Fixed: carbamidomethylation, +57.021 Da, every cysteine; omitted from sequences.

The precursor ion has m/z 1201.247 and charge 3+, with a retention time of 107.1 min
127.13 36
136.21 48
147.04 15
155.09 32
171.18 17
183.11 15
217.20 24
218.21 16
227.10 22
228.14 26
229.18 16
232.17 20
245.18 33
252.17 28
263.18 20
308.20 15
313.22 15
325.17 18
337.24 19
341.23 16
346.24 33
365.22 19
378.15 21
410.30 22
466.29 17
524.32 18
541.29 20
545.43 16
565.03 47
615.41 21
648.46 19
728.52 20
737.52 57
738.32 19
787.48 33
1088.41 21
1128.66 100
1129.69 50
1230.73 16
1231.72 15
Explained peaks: 147.04: y(1) +K; 545.43: y(4) +RLE; 787.48: y(6) +LE; 1128.66: y(9) +PED; 565.03: y(9)^2+; 615.41: y(10)^2+ +T; 737.52: y(12)^2+ +PF; 171.18: b(2) +LG; 341.23: b(4) +IG; 648.46: b(7) +PPI; 313.22: a(4); 410.30: a(5); 136.21: imm(Y); 1129.69: y(9) M+1
Candidate: LGIGPPITDGFYYDFDVEEPFTPEDLERLEK, 0.90
Mods: none
Backbone bonds with an ion: 9 of 30
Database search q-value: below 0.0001
Protein match: Threonine--tRNA ligase (thrS, A0QWG2)
Protein positions: 97-127
Order not fixed by the main ion series: L1-G2, I3-G4, P5-I7, T8-E19, P20-F21, P23-D25, L26-E27, R28-E30

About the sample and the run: The sample comes from Mycolicibacterium smegmatis. Recorded for this sample: material: whole cells; medium: Middlebrook 7H9; time: mid-exponential phase (OD600 0.8); genotype: wild type. Protease for the digest: trypsin. Source instrument: Orbitrap Fusion. Fragment tolerance: 0.5 m/z.